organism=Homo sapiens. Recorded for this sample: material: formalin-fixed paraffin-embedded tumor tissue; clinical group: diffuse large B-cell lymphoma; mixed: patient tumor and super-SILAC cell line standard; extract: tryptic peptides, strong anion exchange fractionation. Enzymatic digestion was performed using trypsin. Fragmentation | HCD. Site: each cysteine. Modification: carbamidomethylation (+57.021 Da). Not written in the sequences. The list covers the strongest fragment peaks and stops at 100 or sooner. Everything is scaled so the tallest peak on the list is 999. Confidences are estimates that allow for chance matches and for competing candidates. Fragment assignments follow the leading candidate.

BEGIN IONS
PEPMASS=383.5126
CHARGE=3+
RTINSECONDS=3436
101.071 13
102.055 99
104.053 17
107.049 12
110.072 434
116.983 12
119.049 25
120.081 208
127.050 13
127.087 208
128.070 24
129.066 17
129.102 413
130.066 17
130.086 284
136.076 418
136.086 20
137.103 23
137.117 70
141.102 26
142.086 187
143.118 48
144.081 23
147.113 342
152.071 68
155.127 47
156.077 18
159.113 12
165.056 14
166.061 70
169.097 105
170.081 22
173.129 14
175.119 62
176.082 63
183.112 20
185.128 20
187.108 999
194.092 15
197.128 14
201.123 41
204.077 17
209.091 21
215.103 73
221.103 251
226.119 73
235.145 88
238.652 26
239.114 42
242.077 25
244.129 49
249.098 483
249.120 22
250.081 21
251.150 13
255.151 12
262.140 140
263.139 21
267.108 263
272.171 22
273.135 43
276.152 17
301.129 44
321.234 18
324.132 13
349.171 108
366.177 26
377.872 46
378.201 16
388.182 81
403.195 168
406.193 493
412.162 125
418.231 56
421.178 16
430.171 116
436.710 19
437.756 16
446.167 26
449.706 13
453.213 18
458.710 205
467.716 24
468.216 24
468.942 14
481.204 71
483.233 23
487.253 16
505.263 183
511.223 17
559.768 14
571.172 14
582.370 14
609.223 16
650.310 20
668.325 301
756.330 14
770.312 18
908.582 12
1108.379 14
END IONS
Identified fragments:
102.055: immonium E
110.072: immonium H
129.102: y1-H2O
130.086: y1-NH3
136.076: immonium Y
147.113: y1
187.108: a2
215.103: b2
235.145: int. YV-CO
239.114: int. EH-CO
244.129: y2-H2O
249.098: int. EH-H2O
262.140: y2
263.139: int. YV
267.108: int. EH
273.135: int. HY-CO
301.129: int. HY
349.171: y3
366.177: int. VEH
388.182: y4-H2O
403.195: y7++
406.193: y4
412.162: int. EHY-H2O
430.171: int. EHY
453.213: a4
458.710: y8-H2O++
467.716: y8++
468.216: y8++ iso1
481.204: b4
487.253: y5-H2O
505.263: y5
650.310: y6-H2O
668.325: y6
Best match: DVEHYVGSDK
Assignment confidence: confident, 99%
PTMs: none
Theoretical neutral mass: 1147.5146 Da
Precursor mass error: +1.2 ppm
Share of listed intensity explained: 71%
Bonds covered: 8 of 9
Protein: Histone lysine demethylase PHF8 (PHF8, Q9UPP1)
Location: 182-191
Protein's organism: Homo sapiens
Neutral mass: 1147.516 Da
Residues whose order the peaks leave open: D1-V2